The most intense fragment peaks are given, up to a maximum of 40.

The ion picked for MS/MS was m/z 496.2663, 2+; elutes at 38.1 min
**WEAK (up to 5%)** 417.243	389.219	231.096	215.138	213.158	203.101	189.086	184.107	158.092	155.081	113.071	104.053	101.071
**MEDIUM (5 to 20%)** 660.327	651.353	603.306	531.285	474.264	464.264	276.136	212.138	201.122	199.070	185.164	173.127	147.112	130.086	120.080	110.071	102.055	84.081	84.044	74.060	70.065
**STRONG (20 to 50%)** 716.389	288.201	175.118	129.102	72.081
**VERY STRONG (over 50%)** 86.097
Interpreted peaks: E-H2O immonium (84.04), K-NH3 immonium (84.08), L/I immonium (86.10), E immonium (102.06), M immonium (104.05), y1-NH3 (158.09), y1 (175.12), b2-CH4SO (212.14), b2 (276.14), y2 (288.20), b3 (389.22), y3 (417.24), parent-CH4SO++ (464.26), y4 (474.26), y5 (603.31), y6 (716.39)
ID: M[+15.9949]KLEGELR
Chance of being right: 99%
Modified residues: oxidation on M1
Explained intensity: 56%
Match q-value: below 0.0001
From protein: Keratin 5 (LOC115584555, A0A671UA90)
Residues: 226-233
Protein's organism: Sparus aurata
Observed mass: 990.518 Da
Residues the ladder does not order: M1-K2

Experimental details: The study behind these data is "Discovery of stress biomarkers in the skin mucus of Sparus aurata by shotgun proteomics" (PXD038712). The origin of the sample is Sparus aurata. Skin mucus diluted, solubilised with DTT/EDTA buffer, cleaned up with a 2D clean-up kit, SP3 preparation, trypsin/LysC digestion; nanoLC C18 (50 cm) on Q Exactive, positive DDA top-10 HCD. Sample conditions: material: skin mucus; treatment: hypoxia. Protease: trypsin. MS used: Q Exactive.